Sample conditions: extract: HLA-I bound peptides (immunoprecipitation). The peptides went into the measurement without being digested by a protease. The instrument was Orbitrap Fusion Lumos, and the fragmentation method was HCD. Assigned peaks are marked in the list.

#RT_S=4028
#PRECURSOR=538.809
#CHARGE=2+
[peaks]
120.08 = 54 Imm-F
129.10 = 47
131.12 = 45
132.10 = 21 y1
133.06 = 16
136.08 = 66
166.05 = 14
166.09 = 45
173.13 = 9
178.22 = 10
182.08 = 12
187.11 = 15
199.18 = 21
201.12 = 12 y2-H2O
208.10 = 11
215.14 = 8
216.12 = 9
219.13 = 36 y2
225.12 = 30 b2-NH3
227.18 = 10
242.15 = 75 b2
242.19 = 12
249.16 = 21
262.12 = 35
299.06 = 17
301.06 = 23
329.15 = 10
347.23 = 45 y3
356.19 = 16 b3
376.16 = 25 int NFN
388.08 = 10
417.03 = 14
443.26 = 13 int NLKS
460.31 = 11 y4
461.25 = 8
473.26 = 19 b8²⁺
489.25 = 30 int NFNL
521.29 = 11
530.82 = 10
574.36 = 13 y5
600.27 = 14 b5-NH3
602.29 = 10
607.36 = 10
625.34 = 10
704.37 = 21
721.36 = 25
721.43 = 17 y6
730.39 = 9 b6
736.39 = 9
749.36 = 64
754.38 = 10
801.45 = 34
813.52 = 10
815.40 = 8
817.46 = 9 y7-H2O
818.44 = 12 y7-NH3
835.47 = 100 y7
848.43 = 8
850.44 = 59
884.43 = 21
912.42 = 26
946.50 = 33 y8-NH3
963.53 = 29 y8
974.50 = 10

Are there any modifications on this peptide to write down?
No, nothing to report.

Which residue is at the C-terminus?
It is leucine or isoleucine (L/I).

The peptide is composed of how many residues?
Number of residues: 9.

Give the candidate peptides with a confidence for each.
LQNFNLKSL
Match confidence: 0.99
Other contenders: none close

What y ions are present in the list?
y1, y2, y3, y4, y5, y6, y7 and y8.